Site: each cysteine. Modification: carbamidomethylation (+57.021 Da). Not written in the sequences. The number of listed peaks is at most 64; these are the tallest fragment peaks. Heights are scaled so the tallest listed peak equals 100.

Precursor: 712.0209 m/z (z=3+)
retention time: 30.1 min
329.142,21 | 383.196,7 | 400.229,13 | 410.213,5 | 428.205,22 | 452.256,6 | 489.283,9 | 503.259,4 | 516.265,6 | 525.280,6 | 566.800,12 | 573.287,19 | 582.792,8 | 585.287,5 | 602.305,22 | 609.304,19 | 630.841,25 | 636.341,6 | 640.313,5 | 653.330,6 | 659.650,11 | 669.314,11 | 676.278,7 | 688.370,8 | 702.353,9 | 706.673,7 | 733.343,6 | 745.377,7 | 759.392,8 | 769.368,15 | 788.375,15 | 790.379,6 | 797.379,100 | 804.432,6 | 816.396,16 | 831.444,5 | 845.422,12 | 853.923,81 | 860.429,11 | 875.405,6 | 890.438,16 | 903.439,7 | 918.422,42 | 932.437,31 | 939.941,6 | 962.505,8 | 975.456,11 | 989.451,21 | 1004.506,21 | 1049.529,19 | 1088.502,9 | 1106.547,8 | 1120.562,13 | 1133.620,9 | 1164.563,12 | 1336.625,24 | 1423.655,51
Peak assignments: 452.256 -> y4; 804.432 -> y7 +H[Oxidation]KA; 962.505 -> y9 +AS; 1049.529 -> y10 +S; 525.280 -> y10++; 1164.563 -> y11 +D; 582.792 -> y11++; 1336.625 -> y13 +GD; 1423.655 -> y14 +S; 797.379 -> y16++ +GI; 853.923 -> y17++ +I; 903.439 -> y18++ +V; 329.142 -> b4; 516.265 -> y10-H2O++; 788.375 -> y16-H2O++; 845.422 -> y17-NH3++; 733.343 -> b16-H2O++
Candidate: AGAEVIGISGDDSASH[Oxidation]KAFASK (speculative)
Measured neutral mass: 2133.041 Da

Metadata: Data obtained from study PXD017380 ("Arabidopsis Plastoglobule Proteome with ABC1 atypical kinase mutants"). The sample was taken from Arabidopsis thaliana. Experimental condition: strain: Col-0; time: 2.5 weeks growth; medium: soil, 16 hour photoperiod. The digesting enzyme was trypsin. Run on Q Exactive.